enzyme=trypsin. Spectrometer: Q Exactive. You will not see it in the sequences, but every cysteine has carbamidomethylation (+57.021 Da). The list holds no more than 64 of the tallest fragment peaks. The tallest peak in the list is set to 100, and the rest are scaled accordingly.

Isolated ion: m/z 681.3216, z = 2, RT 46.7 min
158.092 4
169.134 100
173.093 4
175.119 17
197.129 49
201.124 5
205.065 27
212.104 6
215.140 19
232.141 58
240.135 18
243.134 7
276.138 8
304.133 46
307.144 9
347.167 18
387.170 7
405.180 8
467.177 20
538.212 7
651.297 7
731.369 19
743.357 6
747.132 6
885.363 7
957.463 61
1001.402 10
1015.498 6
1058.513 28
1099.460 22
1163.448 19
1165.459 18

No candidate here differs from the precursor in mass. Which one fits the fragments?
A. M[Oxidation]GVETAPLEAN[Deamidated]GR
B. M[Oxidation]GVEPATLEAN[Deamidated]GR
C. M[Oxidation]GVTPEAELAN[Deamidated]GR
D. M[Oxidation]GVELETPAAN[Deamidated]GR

Chosen: C (M[Oxidation]GVTPEAELAN[Deamidated]GR).

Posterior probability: 0.99
Fragment matches: {"158.092": "y1-NH3", "175.119": "y1", "201.124": "internal VT", "205.065": "b2", "215.140": "internal EL-CO", "232.141": "y2", "240.135": "b3-CH4SO", "243.134": "internal EL", "276.138": "a3", "304.133": "b3", "347.167": "y3", "387.170": "b4-H2O", "405.180": "b4", "731.369": "y7", "957.463": "y9", "1058.513": "y10"}